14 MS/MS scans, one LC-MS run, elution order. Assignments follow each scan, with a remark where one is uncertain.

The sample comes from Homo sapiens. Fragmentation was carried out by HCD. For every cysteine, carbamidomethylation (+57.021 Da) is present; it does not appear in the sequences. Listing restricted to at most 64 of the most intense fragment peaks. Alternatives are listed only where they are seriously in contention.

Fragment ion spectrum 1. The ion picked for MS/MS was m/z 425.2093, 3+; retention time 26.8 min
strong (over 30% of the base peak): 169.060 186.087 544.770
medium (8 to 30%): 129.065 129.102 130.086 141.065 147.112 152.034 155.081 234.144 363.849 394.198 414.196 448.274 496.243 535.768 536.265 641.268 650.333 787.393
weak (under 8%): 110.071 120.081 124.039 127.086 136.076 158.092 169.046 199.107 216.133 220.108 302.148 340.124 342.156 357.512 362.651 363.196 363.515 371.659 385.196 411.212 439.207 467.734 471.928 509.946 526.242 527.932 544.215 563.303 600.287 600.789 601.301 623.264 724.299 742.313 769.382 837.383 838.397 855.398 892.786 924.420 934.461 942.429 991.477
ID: GQPGFHSDTLSK, 0.99
Calculated monoisotopic mass: 1272.6099 Da
Share of listed intensity explained: 78%
Bonds covered: 9 of 11
Stretches of unproven order: G1-Q2, T9-L10
Peak assignments:
mz,ion
544.77,y10^2
186.09,b2
169.06,b2-17
234.14,y2
129.10,y1-18
650.33,y6
787.39,y7
496.24,y9^2
147.11,y1
394.20,y7^2
155.08,int PG
448.27,y4
536.27,y10-18^2 13C
363.85,y10^3 13C
535.77,y10-18^2
130.09,y1-17
641.27,int PGFHSD
439.21,int PGFH
363.52,y10^3
216.13,y2-18
467.73,y8^2
991.48,y9
120.08,immonium F
600.79,y11-17^2 13C
110.07,immonium H
600.29,y11-17^2
302.15,int PGF
769.38,y7-18
934.46,y8
563.30,y5
385.20,y7-18^2
158.09,a2
127.09,int PG-28
526.24,int PGFHS
342.16,int GFH
340.12,int HSD

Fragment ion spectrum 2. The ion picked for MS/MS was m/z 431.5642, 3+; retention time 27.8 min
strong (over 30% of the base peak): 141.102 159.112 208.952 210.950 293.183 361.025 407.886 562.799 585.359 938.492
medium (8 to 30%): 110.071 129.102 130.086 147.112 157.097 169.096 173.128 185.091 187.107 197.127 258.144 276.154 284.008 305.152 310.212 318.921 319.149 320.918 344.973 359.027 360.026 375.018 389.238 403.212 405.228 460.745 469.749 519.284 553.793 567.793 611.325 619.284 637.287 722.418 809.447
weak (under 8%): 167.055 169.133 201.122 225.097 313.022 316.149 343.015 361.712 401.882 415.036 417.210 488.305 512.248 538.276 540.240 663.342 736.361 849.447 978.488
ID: APSVESHPVLEK, 0.99
Calculated monoisotopic mass: 1291.6772 Da
Share of listed intensity explained: 62%
Bonds covered: 11 of 11
Stretches of unproven order: none
Peak assignments:
mz,ion
407.89,y11^3
585.36,y5
562.80,y10^2
159.11,int SV-28
141.10,a2
293.18,y5^2
938.49,y8
169.10,b2
129.10,y1-18
147.11,y1
809.45,y7
187.11,int SV
519.28,y9^2
110.07,immonium H
389.24,y3
611.33,y11^2
469.75,y8^2
460.75,y8-18^2
130.09,y1-17
185.09,int PS
405.23,y7^2
258.14,y2-18
637.29,int PSVESH
157.10,int PS-28
722.42,y6
197.13,int PV
276.15,y2
310.21,int PVL
553.79,y10-18^2
225.10,int SH
488.31,y4
361.71,y6^2
169.13,int PV-28
316.15,int SVE

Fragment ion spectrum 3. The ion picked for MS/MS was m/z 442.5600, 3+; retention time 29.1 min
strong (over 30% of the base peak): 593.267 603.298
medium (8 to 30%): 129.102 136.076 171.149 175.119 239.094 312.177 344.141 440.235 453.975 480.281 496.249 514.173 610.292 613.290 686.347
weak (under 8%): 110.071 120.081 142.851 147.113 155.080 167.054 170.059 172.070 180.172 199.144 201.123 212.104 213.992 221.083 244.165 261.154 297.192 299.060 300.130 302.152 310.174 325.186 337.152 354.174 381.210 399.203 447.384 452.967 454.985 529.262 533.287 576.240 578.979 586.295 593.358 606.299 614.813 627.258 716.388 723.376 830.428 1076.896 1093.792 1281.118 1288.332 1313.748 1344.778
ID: PGGLGNNIYQHR, 0.99
Calculated monoisotopic mass: 1324.6636 Da
Share of listed intensity explained: 51%
Bonds covered: 10 of 11
Stretches of unproven order: G5-N6
Peak assignments:
mz,ion
603.30,y4
593.27,b7-17
440.24,y3
136.08,immonium Y
175.12,y1
610.29,b7
496.25,b6
312.18,y2
110.07,immonium H
325.19,b4
297.19,a4
606.30,y11-17^2
614.81,y11^2
586.30,y10^2
716.39,y5
830.43,y6
212.10,b3
723.38,b8
302.15,y4^2
155.08,b2
172.07,int GN

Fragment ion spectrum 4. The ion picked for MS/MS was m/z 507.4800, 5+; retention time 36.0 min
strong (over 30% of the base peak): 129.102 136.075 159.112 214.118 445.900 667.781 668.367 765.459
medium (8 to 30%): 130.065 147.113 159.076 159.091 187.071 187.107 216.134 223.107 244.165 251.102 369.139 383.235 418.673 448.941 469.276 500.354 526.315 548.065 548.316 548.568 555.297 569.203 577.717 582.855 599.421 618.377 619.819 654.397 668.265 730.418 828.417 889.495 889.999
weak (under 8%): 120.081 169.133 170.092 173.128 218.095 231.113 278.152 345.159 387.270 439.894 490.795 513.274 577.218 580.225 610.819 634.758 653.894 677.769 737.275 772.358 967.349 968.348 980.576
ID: VNMPVSKPTSWAAIASKPAKPQPK, 0.90
Calculated monoisotopic mass: 2532.3886 Da
Share of listed intensity explained: 31%
Bonds covered: 12 of 23
Stretches of unproven order: V1-N2, P4-K7, P8-W11, S16-K17, P18-K20, P21-Q22
Peak assignments:
mz,ion
214.12,b2
765.46,y7
129.10,y1-18
526.32,y10^2
618.38,y12^2
159.09,immonium W
582.86,y11^2
890.00,y17^2 13C
889.50,y17^2
730.42,y21^3
469.28,y4
654.40,y13^2 13C
244.17,y2
147.11,y1
383.24,y7^2
980.58,y9
653.89,y13^2
345.16,b3
490.80,y9^2

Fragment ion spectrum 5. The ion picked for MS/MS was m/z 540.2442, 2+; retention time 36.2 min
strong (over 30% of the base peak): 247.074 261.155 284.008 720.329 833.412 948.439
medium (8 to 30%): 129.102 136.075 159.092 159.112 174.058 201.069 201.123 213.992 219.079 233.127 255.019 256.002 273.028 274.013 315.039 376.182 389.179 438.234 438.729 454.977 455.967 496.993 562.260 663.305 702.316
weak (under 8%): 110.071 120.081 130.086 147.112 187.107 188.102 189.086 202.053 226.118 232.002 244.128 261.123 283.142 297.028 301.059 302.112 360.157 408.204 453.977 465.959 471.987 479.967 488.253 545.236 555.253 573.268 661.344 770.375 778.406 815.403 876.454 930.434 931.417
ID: MDIGTWDNK, 0.99
Calculated monoisotopic mass: 1078.4753 Da
Share of listed intensity explained: 53%
Bonds covered: 8 of 8
Stretches of unproven order: none
Peak assignments:
mz,ion
720.33,y6
247.07,b2
833.41,y7
948.44,y8
261.16,y2
219.08,a2
562.26,y4
663.31,y5
376.18,y3
129.10,y1-18
159.09,immonium W
702.32,y6-18
930.43,y8-18
360.16,b3
147.11,y1
815.40,y7-18
244.13,y2-17
545.24,y4-17
302.11,int WD
408.20,y7-18^2
130.09,y1-17
931.42,y8-17

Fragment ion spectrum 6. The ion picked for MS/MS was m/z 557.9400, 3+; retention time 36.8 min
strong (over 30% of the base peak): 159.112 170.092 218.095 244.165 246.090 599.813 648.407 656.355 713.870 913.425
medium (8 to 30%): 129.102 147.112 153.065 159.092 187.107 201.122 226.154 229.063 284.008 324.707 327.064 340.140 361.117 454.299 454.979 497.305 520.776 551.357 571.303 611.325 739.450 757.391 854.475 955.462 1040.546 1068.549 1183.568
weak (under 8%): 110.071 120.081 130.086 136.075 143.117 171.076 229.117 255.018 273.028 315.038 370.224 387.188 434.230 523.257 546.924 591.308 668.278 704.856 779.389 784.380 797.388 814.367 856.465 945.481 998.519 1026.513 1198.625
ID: NMDIGTWDNKGPVPK, 0.99
Calculated monoisotopic mass: 1670.8086 Da
Share of listed intensity explained: 54%
Bonds covered: 11 of 14
Stretches of unproven order: N9-K10, G11-V13
Peak assignments:
mz,ion
244.17,y2
599.81,y11^2
218.10,a2
713.87,y13^2
656.36,y12^2
246.09,b2
129.10,y1-18
201.12,int DI-28
147.11,y1
226.15,y2-18
497.31,y5
361.12,b3
520.78,y9^2
854.48,y8
1040.55,y9
739.45,y7
159.09,immonium W
229.06,b2-17
571.30,y10^2
1198.63,y11
779.39,y14^2
387.19,int DIGT
704.86,y13-18^2
130.09,y1-17
229.12,int DI
591.31,y11-17^2
370.22,y7^2

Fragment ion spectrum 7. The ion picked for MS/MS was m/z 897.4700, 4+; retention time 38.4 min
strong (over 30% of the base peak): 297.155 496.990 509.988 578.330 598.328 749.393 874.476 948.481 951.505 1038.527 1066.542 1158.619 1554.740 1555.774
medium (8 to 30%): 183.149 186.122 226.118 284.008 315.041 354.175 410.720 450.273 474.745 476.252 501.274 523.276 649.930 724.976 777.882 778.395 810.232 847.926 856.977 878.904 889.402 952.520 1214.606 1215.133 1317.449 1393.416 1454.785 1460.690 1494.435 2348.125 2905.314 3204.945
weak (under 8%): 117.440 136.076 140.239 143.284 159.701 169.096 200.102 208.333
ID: APQPQQVAQPLPAQPPALAQPQYQSPQQPPQTR via the M+1 peak, 0.90
Calculated monoisotopic mass: 3584.8488 Da
Share of listed intensity explained: 60%
Bonds covered: 11 of 32
Stretches of unproven order: A1-P2, P4-V7, A8-Q9, P10-L11, P12-Q14, P15-Q20, P21-Q24, P26-Q28, P30-R33
Peak assignments:
mz,ion
598.33,y5
1066.54,y19^2
948.48,b9
951.51,y8
1158.62,b11
297.16,b3
1554.74,y13
578.33,int PPALAQ
749.39,b7
1038.53,y9
226.12,int PQ
1454.79,b14
1214.61,y22^2
777.88,y13^2
501.27,y4
354.18,int QPQ
476.25,y8^2
200.10,int AQ
169.10,b2
136.08,immonium Y

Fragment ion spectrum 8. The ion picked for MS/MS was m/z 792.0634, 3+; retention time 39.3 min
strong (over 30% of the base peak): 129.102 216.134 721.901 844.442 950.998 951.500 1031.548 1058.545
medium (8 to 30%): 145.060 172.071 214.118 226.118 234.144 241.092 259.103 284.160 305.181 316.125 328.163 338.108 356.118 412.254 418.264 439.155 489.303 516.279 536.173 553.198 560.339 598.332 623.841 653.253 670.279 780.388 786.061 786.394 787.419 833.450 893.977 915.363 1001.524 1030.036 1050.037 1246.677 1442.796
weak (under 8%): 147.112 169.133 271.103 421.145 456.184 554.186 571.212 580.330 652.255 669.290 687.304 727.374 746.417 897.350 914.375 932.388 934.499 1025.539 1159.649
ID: SGNGGTNVNMPVSKPTSWAAIASK, 0.99
Calculated monoisotopic mass: 2373.1747 Da
Share of listed intensity explained: 87%
Bonds covered: 21 of 23
Stretches of unproven order: S1-G2, P11-V12
Peak assignments:
mz,ion
1031.55,y10
721.90,y14^2
844.44,y16^2
951.50,y18^2 13C
1058.55,y21^2
216.13,y2-18
129.10,y1-18
951.00,y18^2
893.98,y17^2
1442.80,y14
305.18,y3
787.42,y15^2
1030.04,y20^2
412.25,int PVSK
1001.52,y19^2
786.39,precursor-17^3
234.14,y2
316.13,b4
145.06,b2
516.28,y10^2
1246.68,y12
670.28,b8-17
623.84,y12^2
259.10,b3
786.06,precursor-18^3
560.34,y6
284.16,int PVS
489.30,y5
172.07,int GN
418.26,y4
833.45,y8
328.16,int NVN
356.12,b5-17
241.09,b3-18
1050.04,y21-17^2
214.12,int NV
915.36,b10-17
580.33,y11^2
1159.65,y11
932.39,b10
746.42,y7
934.50,y9
687.30,b8
914.38,b10-18
571.21,b7-17
147.11,y1
456.18,b6-18
669.29,b8-18

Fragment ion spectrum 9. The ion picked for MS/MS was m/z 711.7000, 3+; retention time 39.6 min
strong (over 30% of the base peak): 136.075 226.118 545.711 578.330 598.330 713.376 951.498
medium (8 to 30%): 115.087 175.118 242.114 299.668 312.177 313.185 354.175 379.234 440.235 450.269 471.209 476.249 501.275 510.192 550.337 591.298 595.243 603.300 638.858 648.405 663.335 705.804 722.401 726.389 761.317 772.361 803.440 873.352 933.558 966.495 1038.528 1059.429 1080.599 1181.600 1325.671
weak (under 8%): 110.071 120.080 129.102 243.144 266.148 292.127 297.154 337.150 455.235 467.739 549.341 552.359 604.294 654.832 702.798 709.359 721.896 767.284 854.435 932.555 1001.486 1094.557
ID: PPALAQPQYQSPQQPPQTR via the M+1 peak, 0.90
Calculated monoisotopic mass: 2131.0811 Da
Share of listed intensity explained: 53%
Bonds covered: 13 of 18
Stretches of unproven order: P1-A3, P7-Q8, P16-T18
Peak assignments:
mz,ion
598.33,y5
951.50,y8
578.33,b6
226.12,int QP
136.08,immonium Y
803.44,b8
354.18,int QPQ
1038.53,y9
299.67,y5^2
726.39,y6
476.25,y8^2
313.19,int LAQ
501.28,y4
450.27,b5
966.50,b9
379.23,b4
1181.60,b11
175.12,y1
854.44,y7
292.13,int QY
297.15,int AQP
1094.56,b10
266.15,b3
467.74,y8-17^2
709.36,y6-17

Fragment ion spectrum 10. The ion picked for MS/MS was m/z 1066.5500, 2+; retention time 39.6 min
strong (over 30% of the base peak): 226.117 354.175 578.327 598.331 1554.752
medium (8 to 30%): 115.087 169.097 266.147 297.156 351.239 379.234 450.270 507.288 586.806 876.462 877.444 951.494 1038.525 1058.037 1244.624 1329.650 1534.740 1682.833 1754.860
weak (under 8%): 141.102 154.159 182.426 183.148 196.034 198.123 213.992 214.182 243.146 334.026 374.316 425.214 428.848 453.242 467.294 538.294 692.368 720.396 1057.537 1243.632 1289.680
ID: PPALAQPQYQSPQQPPQTR, 0.90
Calculated monoisotopic mass: 2131.0811 Da
Share of listed intensity explained: 76%
Bonds covered: 8 of 18
Stretches of unproven order: P1-A3, P7-Q8, Y9-Q10, P12-Q14, P15-R19
Peak assignments:
mz,ion
598.33,y5
1554.75,y13
226.12,int QP
578.33,b6
354.18,int QPQ
951.49,y8
297.16,int AQP
379.23,b4
877.44,y15^2
1534.74,b14
1038.53,y9
450.27,b5
1058.04,precursor-17^2
169.10,int PA
1329.65,y11
351.24,a4
1682.83,y14
266.15,b3
425.21,int AQPQ
1057.54,precursor-18^2
141.10,int PA-28
198.12,int QP-28

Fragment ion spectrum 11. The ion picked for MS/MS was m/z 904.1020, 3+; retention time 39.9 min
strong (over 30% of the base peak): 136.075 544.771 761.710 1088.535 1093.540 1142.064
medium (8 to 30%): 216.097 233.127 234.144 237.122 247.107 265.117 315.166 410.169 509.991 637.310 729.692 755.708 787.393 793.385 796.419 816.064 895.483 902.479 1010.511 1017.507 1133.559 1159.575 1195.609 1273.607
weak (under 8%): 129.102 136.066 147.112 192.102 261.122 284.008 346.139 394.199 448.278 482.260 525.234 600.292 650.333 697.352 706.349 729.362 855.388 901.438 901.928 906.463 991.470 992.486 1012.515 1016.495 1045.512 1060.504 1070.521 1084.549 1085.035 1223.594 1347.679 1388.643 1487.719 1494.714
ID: YTYPPSSLGGTVVDGQPGFHSDTLSK, 0.99
Calculated monoisotopic mass: 2709.2922 Da
Share of listed intensity explained: 76%
Bonds covered: 14 of 25
Stretches of unproven order: Y1-T2, P5-L8, G9-V12, P17-F19, S21-D22, T23-L24
Peak assignments:
mz,ion
761.71,y23^3
1142.06,y23^2
1088.54,y10
544.77,y10^2
136.08,immonium Y
1093.54,y22^2
247.11,b2-18
410.17,b3-18
265.12,b2
233.13,int YP-28
1273.61,y12
787.39,y7
237.12,a2
216.10,int GGT
816.06,y24^3
315.17,int SLGG
637.31,y12^2
1133.56,y23-17^2
234.14,y2
1223.59,b12
1085.04,y22-17^2
650.33,y6
261.12,int YP
1388.64,y13
1487.72,y14
147.11,y1
448.28,y4
992.49,y20-18^2
482.26,int PPSSL
600.29,y11-17^2
394.20,y7^2
1494.71,b15
525.23,b4
129.10,y1-18
901.44,y18^2
1070.52,y10-18

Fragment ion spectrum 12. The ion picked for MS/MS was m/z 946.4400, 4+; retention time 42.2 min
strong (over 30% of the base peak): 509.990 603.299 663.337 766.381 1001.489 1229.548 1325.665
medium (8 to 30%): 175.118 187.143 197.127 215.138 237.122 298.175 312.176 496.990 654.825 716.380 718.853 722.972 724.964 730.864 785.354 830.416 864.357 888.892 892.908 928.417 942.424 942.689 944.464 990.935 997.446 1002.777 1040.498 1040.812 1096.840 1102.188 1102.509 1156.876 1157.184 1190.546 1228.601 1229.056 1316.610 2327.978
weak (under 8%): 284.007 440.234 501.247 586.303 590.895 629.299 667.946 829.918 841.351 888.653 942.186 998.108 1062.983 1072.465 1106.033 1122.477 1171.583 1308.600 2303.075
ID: LTTYGQLSN(deam)GDHHFMHDAVFGQPGGLGNNIYQHR, 0.85; LTTYGQ(deam)LSNGDHHFMHDAVFGQPGGLGNNIYQHR, 0.10
Calculated monoisotopic mass: 3781.7444 Da
Share of listed intensity explained: 56%
Bonds covered: 17 of 33
Stretches of unproven order: L1-T2, T3-Y4, G5-L7, S8-D11, H12-F14, H16-Q22, G25-L26
Peak assignments, assuming the first:
mz,ion
663.34,y12^2
1325.67,y12
1001.49,y8
603.30,y4
1229.55,b22^2
298.18,b3-18
215.14,b2
830.42,y6
1002.78,y27^3
197.13,b2-18
892.91,y32^4
716.38,y5
944.46,y7
1102.19,y30^3
1228.60,y11
175.12,y1
312.18,y2
654.83,y12-17^2
1040.50,y19^2
187.14,a2
718.85,y13-17^2
1316.61,y23^2
586.30,y10^2
501.25,y8^2
440.23,y3
1171.58,y10
1106.03,y20^2
942.19,precursor-17^4

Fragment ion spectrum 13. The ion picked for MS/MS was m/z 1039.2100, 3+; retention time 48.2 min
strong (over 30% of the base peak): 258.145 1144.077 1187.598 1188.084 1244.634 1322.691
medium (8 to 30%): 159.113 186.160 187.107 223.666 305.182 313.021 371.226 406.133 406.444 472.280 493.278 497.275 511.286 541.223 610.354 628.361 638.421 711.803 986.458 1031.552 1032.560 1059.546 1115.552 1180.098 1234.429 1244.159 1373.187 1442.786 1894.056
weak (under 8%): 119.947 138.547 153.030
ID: SVALTGVLSGN(deam)GGTNVNMPVSKPTSWAAIASK, 0.45; SVALTGVLSGNGGTNVNMPVSKPTSWAAIASK via the M+1 peak, 0.20; SVALTGVLSGNGGTNVN(deam)MPVSKPTSWAAIASK, 0.10; SVALTGVLSGNGGTN(deam)VNMPVSKPTSWAAIASK, 0.10
Peak assignments, assuming the first:
mz,ion
1188.08,y24^2
258.15,b3
1244.63,y25^2
1322.69,y27^2
187.11,b2
1032.56,y10 13C
610.35,b7-18
1373.19,y28^2
1442.79,y14
1031.55,y10
511.29,b6-18
628.36,b7
305.18,y3
371.23,b4
159.11,a2
472.28,b5

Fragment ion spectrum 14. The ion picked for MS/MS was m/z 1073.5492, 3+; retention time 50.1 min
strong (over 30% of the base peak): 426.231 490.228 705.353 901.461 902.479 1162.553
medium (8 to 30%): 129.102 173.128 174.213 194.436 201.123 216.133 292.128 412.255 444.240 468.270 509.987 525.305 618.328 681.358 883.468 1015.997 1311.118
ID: TVGSVVSSVALTGVLSGNGGTNVNM(ox)PVSKPTSW, 0.90
Calculated monoisotopic mass: 3217.6289 Da
Share of listed intensity explained: 64%
Bonds covered: 7 of 32
Stretches of unproven order: T1-V2, G3-V5, V6-V23, N24-V27, P30-T31, S32-W33
Peak assignments:
mz,ion
490.23,y4
705.35,y6
426.23,b5-18
1162.55,y10
292.13,y2
173.13,a2
412.26,int PVSK
618.33,y5
201.12,b2
525.31,b6-18
883.47,y8-18
444.24,b5
216.13,int SK